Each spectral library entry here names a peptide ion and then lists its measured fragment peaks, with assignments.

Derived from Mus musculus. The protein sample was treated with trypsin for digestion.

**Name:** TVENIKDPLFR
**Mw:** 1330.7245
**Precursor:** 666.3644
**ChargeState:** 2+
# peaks
(400.1685,4.8)|(436.2178,1.9)|(436.2342,1.6)|(447.1581,5.9)|(453.1602,2.0)|(453.1768,4.6)|
(453.1935,3.3)|(453.2268,1.8)|(468.2525,4.5)|(485.2657,4.7) int ENIK|(490.2972,2.9)|(493.2743,7.5) y8-NH3++|
(493.3022,1.4)|(501.7935,5.5) y8++|(513.2778,4.9)|(531.2778,6.0)|(532.3216,26.4) y4+|(557.2885,5.5) b5+|
(557.8021,6.9) y9-NH3++|(558.8928,2.6)|(565.2583,3.9)|(566.3823,7.5)|(566.8144,5.2)|(567.9324,2.7)|
(577.3342,4.5)|(611.2637,4.3)|(615.2625,4.2)|(616.3225,5.8)|(629.8634,7.1)|(641.4614,4.6)|
(647.3399,17.4) y5+|(648.8455,4.7)|(668.1660,1.6)|(668.4411,2.1)|(668.8093,2.0)|(669.8618,2.0)|
(687.2654,4.8)|(732.3012,2.7)|(773.3699,2.4)|(773.4569,3.0)|(775.4371,45.2) y6+|(782.4033,5.5) b7-H2O+|
(800.3751,2.9)|(800.4137,14.7) b7+|(842.2809,5.8)|(851.3783,6.2)|(855.4144,5.0)|(888.5224,2.2) y7+|
(913.3710,5.7)|(917.4944,3.3)|(920.4448,5.0)|(939.3966,4.5)|(959.4186,3.6)|(1002.5717,19.5) y8+|
(1004.3660,2.3)|(1007.5023,5.1)|(1033.5438,2.7)|(1034.5350,2.9)|(1074.6033,2.1)|(1114.5759,6.3) y9-NH3+|
(1114.6074,4.0)|(1125.5045,3.1)|(1131.6152,11.9) y9+|(1331.7352,100.0)
//
Confidence: confident, 99%